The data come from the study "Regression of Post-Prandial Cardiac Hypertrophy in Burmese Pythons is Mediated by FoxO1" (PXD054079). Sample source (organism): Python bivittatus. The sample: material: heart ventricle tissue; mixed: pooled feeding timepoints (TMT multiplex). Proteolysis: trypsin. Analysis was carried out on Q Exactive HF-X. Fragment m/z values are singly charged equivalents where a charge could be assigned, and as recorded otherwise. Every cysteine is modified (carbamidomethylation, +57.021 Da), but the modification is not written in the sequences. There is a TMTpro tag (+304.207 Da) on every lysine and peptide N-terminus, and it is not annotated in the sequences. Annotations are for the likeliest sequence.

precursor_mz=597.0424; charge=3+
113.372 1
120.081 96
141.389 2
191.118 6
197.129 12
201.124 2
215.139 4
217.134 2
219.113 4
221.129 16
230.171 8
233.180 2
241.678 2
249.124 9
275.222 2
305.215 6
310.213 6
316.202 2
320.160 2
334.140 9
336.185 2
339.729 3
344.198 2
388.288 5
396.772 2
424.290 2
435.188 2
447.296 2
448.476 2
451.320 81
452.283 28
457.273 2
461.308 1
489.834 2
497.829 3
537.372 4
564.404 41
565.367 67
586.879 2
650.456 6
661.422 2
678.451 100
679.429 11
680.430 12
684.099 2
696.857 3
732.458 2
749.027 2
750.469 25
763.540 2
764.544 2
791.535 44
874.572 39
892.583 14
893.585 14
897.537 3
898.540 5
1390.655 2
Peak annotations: 451.32 (y1) | 564.40 (y2) | 679.43 (y3) | 750.47 (y4) | 897.54 (y5) | 452.28 (b1) | 565.37 (b2) | 678.45 (b3) | 791.54 (b4) | 892.58 (b5) | 661.42 (y3-H2O) | 732.46 (y4-H2O) | 874.57 (b5-H2O) | 424.29 (a1) | 537.37 (a2) | 650.46 (a3) | 763.54 (a4) | 191.12 (internal FA-CO) | 197.13 (internal LT-H2O) | 215.14 (internal LT) | 219.11 (internal FA) | 221.13 (internal TF-CO) | 249.12 (internal TF) | 320.16 (internal TFA) | 334.14 (internal FAD) | 435.19 (internal TFAD) | 120.08 (imm F) | 305.22 (tag ion) | 893.59 (b5 isotope)
Call: FLLLTFADLK
Assignment confidence: 99%
Chemical formula: C75[13C]14H143N13[15N]4O20
Calculated monoisotopic mass: 1788.1046 Da
Error: +0.4 ppm
Share of listed intensity explained: 89%
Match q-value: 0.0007
Precursor neutral mass: 1788.105 Da